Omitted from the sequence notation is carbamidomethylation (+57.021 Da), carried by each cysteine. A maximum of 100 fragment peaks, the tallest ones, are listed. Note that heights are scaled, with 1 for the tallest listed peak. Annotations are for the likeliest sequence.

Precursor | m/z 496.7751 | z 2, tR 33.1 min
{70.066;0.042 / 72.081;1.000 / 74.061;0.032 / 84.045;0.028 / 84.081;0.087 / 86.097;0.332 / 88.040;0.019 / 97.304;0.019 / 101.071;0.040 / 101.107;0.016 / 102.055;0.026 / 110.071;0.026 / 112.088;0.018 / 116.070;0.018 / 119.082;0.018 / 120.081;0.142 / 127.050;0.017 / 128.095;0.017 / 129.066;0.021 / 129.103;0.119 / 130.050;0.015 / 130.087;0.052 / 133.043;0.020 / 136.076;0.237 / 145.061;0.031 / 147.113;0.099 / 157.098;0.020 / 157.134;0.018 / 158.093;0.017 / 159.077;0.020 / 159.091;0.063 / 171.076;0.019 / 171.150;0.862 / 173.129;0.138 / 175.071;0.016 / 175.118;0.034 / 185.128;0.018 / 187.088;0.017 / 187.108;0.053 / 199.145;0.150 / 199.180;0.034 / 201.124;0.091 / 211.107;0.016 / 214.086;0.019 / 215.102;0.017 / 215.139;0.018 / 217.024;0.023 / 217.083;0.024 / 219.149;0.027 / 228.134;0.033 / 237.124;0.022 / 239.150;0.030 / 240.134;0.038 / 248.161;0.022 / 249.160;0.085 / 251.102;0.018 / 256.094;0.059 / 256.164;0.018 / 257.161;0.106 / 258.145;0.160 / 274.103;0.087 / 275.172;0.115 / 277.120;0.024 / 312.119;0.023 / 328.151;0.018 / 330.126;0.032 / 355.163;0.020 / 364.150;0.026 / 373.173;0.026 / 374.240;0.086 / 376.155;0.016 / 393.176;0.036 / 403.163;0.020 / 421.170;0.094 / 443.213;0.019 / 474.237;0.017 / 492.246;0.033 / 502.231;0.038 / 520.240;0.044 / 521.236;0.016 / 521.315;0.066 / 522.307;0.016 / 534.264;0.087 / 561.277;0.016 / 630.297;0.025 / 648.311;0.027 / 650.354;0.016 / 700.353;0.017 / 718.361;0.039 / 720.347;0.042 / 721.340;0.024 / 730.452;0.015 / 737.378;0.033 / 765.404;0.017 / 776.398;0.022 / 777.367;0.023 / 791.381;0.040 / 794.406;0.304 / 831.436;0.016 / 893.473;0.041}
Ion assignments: y1 +K = 147.113; y2 +Q = 275.172; y3 +V = 374.240; y4 +F = 521.315; y5 +E = 650.354; y6 +S = 737.378; y7 +G = 794.406; y8 +V = 893.473; b2 +VV = 199.145; b3 +G = 256.164; y1-H2O = 129.103; y1-NH3 = 130.087; y2-H2O = 257.161; y2-NH3 = 258.145; y7-H2O = 776.398; a2 = 171.150; int. GS-H2O = 127.050; int. GS = 145.061; int. VG = 157.098; int. SE = 217.083; int. VQ = 228.134; int. GSE-H2O = 256.094; int. GSE = 274.103; int. EF = 277.120; int. SEF = 364.150; int. VGSE = 373.173; int. GSEF = 421.170; imm(V) = 72.081; imm(E-H2O) = 84.045; imm(K-NH3) = 84.081; imm(Q) = 101.071; imm(K) = 101.107; imm(E) = 102.055; imm(F) = 120.081
Best hit: VVGSEFVQK (99%)
Modified residues: none | Calculated monoisotopic mass: 991.5338 Da | Precursor error: +1.8 ppm | Source protein: 26S proteasome regulatory subunit 6B (PSMC4, P43686) | Taxon: Homo sapiens

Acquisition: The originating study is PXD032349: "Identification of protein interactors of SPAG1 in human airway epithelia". Sample species: Homo sapiens. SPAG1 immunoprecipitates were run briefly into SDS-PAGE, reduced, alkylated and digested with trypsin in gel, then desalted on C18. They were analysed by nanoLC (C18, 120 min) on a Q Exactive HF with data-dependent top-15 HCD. Proteolysis: trypsin. The peptide ions were fragmented by HCD; the mass spectrometer was Q Exactive HF.